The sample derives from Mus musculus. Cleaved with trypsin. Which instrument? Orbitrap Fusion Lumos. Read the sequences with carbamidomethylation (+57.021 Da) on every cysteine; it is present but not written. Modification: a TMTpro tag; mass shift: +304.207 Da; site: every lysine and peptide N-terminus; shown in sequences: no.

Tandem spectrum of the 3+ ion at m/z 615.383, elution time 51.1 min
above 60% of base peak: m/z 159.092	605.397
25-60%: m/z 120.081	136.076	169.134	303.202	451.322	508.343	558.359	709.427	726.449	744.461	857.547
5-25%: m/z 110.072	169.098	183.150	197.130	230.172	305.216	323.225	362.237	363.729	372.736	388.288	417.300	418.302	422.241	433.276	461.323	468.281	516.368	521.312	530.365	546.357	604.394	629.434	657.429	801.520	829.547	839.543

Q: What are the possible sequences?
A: GPVVSLWPVPGK
Est. probability: 0.99
Other possibilities: nothing close

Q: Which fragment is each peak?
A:
159.092 imm(W)
169.134 PV-CO internal
197.130 PV internal
303.202 y3^2+
305.216 cleaved tag
362.237 b1
451.322 y1
508.343 y2
530.365 a3
558.359 b3
605.397 y3
629.434 a4
657.429 b4
726.449 b5-H2O
744.461 b5
801.520 y5
829.547 a6
839.543 b6-H2O
857.547 b6